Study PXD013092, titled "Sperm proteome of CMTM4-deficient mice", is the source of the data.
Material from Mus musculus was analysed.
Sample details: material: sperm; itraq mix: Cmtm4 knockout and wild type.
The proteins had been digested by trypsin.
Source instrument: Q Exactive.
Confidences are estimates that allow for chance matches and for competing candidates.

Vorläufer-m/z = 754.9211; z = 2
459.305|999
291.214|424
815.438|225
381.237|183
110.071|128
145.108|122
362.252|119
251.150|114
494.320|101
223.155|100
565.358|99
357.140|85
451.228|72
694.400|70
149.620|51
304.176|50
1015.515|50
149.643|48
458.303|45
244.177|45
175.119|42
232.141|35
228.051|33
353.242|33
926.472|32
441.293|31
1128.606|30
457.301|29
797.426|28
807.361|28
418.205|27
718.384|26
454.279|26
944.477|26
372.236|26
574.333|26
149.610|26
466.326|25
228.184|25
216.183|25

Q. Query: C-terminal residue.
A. K, lysine.

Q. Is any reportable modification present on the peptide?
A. Yes, the peptide bears an iTRAQ 4-plex tag on the N-terminus and an iTRAQ 4-plex tag on K12.

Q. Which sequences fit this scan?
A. [iTRAQ4plex]-VHLAEPSGDPAK[iTRAQ4plex]
Posterior probability: 99%

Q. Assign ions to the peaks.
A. 459.305 y(3), 291.214 y(1), 815.438 y(7), 381.237 b(2), 110.071 immonium H, 145.108 cleaved tag, 362.252 y(2), 251.150 internal HL, 494.320 b(3), 223.155 internal HL-CO, 565.358 b(4), 357.140 internal PSGD, 451.228 internal HLAE, 694.400 b(5), 1015.515 y(9), 244.177 b(1), 353.242 a(2), 926.472 y(8)-H2O, 441.293 y(3)-H2O, 1128.606 y(10), 797.426 y(7)-H2O, 718.384 y(6), 944.477 y(8), 574.333 y(4), 466.326 a(3), 216.183 a(1)

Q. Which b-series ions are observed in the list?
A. b1, b2, b3, b4 and b5.

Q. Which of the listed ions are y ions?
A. y1, y2, y3, y4, y6, y7, y8, y9 and y10.